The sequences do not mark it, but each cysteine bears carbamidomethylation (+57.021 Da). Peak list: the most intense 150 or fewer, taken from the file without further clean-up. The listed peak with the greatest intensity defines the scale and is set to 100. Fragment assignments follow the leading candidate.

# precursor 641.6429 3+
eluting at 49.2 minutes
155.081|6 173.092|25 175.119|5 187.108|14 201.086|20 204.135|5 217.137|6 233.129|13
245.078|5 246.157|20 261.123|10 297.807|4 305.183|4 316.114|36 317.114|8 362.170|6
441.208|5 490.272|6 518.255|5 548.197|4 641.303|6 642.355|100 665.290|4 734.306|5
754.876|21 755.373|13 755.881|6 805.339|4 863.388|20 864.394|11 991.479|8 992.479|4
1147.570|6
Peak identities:
| m/z | ion |
|---|---|
| 204.135 | y2+ +GK |
| 305.183 | y3+ +T |
| 665.290 | y7+ |
| 863.388 | y9+ +PT |
| 991.479 | y10+ +K |
| 1147.570 | y12+ +GV |
| 754.876 | y15++ +PYT |
| 201.086 | b2+ +AE |
| 316.114 | b3+ +D |
| 187.108 | y2-NH3+ |
| 173.092 | a2+ |
| 233.129 | internal PY-CO |
| 261.123 | internal PY |
| 362.170 | internal PYT |
| 317.114 | b3+ iso1 |
| 755.373 | y15++ iso1 |
| 755.881 | y15++ iso2 |
| 864.394 | y9+ iso1 |
| 992.479 | y10+ iso1 |
Suggested sequence: AEDVPYTGVKPTGGMDTGK 99%
Molecular formula: C82H131N21O30S | Theoretical neutral mass: 1921.9091 Da | Precursor error: -1.2 ppm | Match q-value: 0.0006 | Protein: DNA 3'-5' helicase (uvrD, Q1LK20) | Residues: 705-723 | Organism: Cupriavidus metallidurans

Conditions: The sample was sourced from Cupriavidus metallidurans CH34. The proteins had been digested by trypsin. Instrument and fragmentation method: Orbitrap Exploris 480, HCD.